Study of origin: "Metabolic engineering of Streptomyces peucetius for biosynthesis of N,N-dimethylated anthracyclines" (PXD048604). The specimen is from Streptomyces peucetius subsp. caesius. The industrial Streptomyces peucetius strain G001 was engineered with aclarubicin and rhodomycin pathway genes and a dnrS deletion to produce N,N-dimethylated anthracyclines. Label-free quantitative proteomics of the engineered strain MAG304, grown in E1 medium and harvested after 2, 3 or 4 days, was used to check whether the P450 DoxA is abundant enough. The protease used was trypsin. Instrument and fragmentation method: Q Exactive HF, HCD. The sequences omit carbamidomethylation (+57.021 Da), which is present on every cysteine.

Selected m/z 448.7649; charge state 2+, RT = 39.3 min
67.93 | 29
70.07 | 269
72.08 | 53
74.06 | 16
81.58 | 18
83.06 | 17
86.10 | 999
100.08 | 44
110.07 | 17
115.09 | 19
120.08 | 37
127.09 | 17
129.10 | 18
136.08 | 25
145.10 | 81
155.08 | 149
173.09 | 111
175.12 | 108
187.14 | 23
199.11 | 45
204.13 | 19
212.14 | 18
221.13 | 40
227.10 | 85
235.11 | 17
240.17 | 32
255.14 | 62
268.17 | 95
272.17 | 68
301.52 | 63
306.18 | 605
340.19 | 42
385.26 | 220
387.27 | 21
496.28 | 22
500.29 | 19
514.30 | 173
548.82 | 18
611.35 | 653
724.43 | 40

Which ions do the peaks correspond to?
70.07: imm(P), 74.06: imm(T), 86.10: imm(L/I), 145.10: a2, 155.08: b2-H2O, 173.09: b2, 175.12: y1, 199.11: PE-CO internal, 227.10: PE internal, 255.14: y2-NH3, 268.17: b3-H2O, 272.17: y2, 306.18: y5²⁺, 340.19: LPE internal, 385.26: y3, 514.30: y4, 611.35: y5, 724.43: y6

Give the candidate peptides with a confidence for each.
ATLPELPR (near certain)

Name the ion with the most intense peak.
What appears at m/z 86.10 is imm(L/I), namely the immonium ion of leucine or isoleucine.